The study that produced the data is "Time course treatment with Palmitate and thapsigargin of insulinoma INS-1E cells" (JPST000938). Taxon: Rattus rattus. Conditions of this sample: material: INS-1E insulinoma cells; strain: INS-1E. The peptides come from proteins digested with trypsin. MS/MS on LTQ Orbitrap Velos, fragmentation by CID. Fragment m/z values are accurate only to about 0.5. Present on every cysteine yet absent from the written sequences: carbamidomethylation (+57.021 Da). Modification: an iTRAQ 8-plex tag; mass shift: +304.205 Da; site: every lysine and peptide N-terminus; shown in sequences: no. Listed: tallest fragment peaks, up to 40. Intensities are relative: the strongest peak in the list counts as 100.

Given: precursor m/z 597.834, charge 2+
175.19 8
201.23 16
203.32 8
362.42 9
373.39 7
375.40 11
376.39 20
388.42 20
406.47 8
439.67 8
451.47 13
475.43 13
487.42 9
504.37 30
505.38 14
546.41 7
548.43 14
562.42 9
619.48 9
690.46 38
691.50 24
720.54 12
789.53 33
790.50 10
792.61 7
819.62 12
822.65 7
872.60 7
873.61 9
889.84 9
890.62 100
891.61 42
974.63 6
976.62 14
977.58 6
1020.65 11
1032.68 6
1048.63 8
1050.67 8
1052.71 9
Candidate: TVGETVER [99%]
Modified residues: only the fixed ones; Elemental formula: C43[13C]7H87N14[15N]O18; Theoretical neutral mass: 1193.6559 Da; Matched intensity: 34%; Precursor neutral mass: 1193.653 Da
Explained peaks:
175.19  y1
406.47  b1
487.42  b2-H2O
504.37  y4
505.38  b2
562.42  b3
690.46  y6
691.50  b4
789.53  y7
790.50  y7 M+1
792.61  b5
873.61  b6-H2O
1020.65  b7